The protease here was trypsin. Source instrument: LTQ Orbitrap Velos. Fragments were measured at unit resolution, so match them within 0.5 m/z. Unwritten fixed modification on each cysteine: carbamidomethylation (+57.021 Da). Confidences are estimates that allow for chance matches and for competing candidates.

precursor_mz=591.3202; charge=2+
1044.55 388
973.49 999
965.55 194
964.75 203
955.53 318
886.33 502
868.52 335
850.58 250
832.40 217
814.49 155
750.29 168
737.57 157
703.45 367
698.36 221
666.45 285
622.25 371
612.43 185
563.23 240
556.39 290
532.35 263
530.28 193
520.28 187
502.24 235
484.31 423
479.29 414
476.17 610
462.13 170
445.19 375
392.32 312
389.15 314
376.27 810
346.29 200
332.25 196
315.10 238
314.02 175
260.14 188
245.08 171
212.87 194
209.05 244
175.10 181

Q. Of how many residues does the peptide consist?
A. Residues: 11.

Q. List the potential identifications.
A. HASEQLAINAK 99%

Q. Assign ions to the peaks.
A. 209.05: b(2); 314.02: y(3)-H2O; 315.10: y(3)-NH3 or y(6)++; 332.25: y(3); 445.19: y(4); 612.43: y(6)-NH3; 666.45: b(6); 737.57: b(7); 832.40: b(8)-H2O; 850.58: b(8); 886.33: y(8); 973.49: y(9); 1044.55: y(10)

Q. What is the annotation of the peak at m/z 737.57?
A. m/z 737.57 is b(7): the first 7 residues (HASEQLA), charge 1+.

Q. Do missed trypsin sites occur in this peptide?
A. There are none.

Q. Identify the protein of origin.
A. Leucine Rich repeats (2 copies) family protein (CGC20_24045, A0A3S7WPA7), residues 53 to 63.